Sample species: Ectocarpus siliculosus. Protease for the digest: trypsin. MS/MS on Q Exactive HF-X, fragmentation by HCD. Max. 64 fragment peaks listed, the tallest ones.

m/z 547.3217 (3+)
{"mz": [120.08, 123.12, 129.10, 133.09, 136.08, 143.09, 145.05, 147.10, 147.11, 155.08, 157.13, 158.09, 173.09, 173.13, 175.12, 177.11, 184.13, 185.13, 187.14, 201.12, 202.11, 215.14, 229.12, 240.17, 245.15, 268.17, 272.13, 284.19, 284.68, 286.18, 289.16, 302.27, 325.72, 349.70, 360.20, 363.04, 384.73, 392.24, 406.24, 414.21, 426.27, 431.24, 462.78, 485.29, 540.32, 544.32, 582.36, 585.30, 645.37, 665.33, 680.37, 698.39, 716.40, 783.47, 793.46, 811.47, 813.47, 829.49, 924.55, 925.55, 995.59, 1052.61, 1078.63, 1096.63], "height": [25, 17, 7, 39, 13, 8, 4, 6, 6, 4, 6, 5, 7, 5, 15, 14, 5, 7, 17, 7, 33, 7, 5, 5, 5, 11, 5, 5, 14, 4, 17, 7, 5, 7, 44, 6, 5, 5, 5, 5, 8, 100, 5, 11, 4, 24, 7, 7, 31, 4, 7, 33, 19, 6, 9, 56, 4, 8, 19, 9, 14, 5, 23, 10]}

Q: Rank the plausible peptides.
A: EALRDIILATIAAGGR
Conf.: 0.99

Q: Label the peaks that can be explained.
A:
internal AL-CO: 157.13
y1-NH3: 158.09
a2: 173.09
y1: 175.12
internal AL: 185.13
internal TI-CO: 187.14
internal DI-CO: 201.12
internal TI: 215.14
internal DI: 229.12
y3-NH3: 272.13
a3: 286.18
y3: 289.16
b6^2: 349.70
y4: 360.20
b7^2: 406.24
y5-NH3: 414.21
y5: 431.24
b8^2: 462.78
y6: 544.32
b5: 585.30
y7: 645.37
b6-H2O: 680.37
b6: 698.39
y8: 716.40
a7: 783.47
b7-H2O: 793.46
b7: 811.47
y9: 829.49
b8: 924.55
y10-NH3: 925.55
b9: 995.59
b10-H2O: 1078.63
b10: 1096.63

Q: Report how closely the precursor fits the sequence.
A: Expected m/z 547.3212; deviation +1.0 ppm.

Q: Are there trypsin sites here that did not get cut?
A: Cleavage did not occur after R4; the total is 1.

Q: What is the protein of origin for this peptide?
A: Uncharacterized protein (Esi_0002_0203, D7FQ75), residues 103 to 118.

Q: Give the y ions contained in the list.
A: y1, y3, y4, y5, y6, y7, y8 and y9.